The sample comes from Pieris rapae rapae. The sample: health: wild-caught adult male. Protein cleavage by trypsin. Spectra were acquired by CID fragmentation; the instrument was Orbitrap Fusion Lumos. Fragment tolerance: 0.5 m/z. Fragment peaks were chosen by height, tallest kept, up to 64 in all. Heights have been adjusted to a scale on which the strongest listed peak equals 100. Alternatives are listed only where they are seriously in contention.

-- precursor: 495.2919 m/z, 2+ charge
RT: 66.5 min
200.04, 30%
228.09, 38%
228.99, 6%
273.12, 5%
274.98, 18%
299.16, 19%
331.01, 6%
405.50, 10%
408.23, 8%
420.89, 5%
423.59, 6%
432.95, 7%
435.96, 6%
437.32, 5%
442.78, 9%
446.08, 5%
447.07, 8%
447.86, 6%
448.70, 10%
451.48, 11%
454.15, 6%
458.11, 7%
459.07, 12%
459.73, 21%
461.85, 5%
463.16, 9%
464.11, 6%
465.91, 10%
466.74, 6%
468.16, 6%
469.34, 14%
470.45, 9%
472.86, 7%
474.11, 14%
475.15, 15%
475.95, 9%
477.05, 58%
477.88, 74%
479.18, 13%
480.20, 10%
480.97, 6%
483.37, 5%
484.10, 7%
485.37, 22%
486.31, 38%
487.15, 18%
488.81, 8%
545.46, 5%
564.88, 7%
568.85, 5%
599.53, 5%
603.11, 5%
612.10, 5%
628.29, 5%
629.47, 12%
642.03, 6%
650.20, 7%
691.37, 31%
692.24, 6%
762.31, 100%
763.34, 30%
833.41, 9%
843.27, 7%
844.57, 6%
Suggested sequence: [+57.0215]-VAAGFNLIK
Confidence in the match: about even, 60%
Close rivals: none in contention
Peak assignments:
691.37: y6
762.31: y7
833.41: y8
228.09: b2
299.16: b3
200.04: a2
486.31: prec-H2O^2
692.24: y6 isotope
763.34: y7 isotope